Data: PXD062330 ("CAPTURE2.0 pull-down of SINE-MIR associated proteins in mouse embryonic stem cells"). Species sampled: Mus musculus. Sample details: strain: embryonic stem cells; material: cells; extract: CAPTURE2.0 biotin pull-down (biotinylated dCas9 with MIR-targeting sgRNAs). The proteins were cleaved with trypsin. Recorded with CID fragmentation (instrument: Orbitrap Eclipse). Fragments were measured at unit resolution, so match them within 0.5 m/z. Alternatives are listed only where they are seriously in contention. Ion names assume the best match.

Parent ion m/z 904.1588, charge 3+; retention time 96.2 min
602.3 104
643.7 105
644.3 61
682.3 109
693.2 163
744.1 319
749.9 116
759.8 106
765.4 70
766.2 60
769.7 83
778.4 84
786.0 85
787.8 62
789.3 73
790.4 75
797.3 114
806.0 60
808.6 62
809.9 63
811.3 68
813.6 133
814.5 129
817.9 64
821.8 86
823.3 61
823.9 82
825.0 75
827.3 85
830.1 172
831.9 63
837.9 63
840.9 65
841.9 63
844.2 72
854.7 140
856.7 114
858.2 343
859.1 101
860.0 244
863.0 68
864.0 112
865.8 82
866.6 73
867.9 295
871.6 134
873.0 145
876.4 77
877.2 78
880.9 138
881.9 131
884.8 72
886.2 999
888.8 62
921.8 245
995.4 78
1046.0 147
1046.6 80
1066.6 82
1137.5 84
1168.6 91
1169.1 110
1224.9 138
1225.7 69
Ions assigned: 602.3 y5, 765.4 y6 +Y, 995.4 y8 +ET, 1066.6 y9 +A, 1137.5 y10 +A, 877.2 y16++, 744.1 b13++, 858.2 b16++ +SAA, 1168.6 b21++
Match: (+229.16)-GVFVVGAVEQAVTSAAETYQVLSR
ID confidence: high, 90%
Mass error: +0.2 ppm
Intensity explained: 16%
Bonds covered: 8 of 23
Protein: Kinesin-like protein KIF15 (Kif15, Q6P9L6)
Protein positions: 194-217
Organism: Mus musculus
Stretches of unproven order: G1-V8, E9-T13, E17-T18, Q20-V21, L22-R24